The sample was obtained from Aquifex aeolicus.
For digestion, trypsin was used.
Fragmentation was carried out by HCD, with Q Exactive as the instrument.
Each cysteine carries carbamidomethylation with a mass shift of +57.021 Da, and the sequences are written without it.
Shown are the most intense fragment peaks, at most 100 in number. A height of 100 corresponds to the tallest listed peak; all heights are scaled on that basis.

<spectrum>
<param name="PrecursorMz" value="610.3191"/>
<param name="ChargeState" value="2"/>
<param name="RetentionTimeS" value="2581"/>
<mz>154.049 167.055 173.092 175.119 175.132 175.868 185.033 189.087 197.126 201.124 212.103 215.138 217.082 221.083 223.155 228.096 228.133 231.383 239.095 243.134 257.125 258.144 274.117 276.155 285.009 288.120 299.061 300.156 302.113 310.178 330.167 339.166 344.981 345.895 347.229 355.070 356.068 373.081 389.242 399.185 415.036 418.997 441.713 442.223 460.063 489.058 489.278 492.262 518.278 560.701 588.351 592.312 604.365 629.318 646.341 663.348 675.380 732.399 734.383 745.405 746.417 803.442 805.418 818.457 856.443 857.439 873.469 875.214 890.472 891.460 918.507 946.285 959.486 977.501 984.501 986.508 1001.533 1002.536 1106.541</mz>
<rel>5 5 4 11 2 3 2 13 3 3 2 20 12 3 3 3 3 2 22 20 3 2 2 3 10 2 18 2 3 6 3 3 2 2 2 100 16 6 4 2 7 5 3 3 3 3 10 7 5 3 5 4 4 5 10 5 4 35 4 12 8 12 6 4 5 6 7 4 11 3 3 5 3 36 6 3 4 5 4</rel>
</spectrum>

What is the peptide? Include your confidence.
LESSAGSVSQVR - 0.99

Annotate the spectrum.
175.119	y1 +R
489.278	y4 +SQV
588.351	y5 +V
675.380	y6 +S
732.399	y7 +G
803.442	y8 +A
890.472	y9 +S
977.501	y10 +S
1106.541	y11 +E
243.134	b2 +LE
330.167	b3 +S
959.486	y10-H2O
399.185	b4-H2O
215.138	a2
Likely co-fragmented peptide: SEQQVQELEK [z=2] - b2 217.082, y2 276.155, y3 389.242, y5 646.341, y7 873.469, y8 1001.533